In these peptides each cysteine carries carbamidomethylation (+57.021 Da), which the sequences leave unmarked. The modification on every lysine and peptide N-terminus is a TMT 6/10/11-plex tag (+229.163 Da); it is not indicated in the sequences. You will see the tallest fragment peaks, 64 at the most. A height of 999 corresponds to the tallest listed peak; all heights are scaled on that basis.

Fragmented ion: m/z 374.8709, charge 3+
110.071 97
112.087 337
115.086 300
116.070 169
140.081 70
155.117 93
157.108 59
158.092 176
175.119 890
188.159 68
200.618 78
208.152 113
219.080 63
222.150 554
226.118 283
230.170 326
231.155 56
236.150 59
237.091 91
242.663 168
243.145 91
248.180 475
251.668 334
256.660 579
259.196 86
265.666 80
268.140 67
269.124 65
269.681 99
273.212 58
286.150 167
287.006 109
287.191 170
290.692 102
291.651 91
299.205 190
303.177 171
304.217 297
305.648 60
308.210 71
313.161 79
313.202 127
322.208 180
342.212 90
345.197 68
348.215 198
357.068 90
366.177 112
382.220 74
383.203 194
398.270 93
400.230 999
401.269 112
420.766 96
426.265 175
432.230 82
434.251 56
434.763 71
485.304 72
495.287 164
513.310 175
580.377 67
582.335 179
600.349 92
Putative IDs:
* GRS(ph)LPQR: 0.99
Calculated mass: 1121.5909 Da; Mass error: -0.1 ppm; Share of listed intensity explained: 54%; Cleavages seen: 6 of 6; Organism: Homo sapiens; Order not shown by the fragments: none
Fragment ions: {"y3": 400.230, "y1": 175.119, "b3-H3PO4²⁺": 256.660, "b2²⁺": 222.150, "immonium R-NH3": 112.087, "intact tag": 230.170, "int PQ": 226.118, "y3-NH3": 383.203, "y5-H3PO4": 582.335, "y1-NH3": 158.092, "b2-NH3": 426.265, "y4": 513.310, "y2": 303.177, "b1": 287.191, "y2-NH3": 286.150, "b4-H3PO4²⁺": 313.202, "precursor-H3PO4³⁺": 342.212, "a1": 259.196, "y3²⁺": 200.618, "y3-H2O": 382.220, "b3²⁺": 305.648, "y1-H2O": 157.108}

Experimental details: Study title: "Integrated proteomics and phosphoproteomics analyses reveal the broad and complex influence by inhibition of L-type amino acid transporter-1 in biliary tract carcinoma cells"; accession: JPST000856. Species sampled: Homo sapiens. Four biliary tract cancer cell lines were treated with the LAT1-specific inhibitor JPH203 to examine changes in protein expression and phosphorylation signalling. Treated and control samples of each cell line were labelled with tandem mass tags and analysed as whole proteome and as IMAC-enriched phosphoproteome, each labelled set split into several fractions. Conditions of this sample: strain: KKU-100; material: biliary tract cancer cells; extract: IMAC phosphopeptide enrichment. Proteolytic enzyme: trypsin. Instrument used: Q Exactive.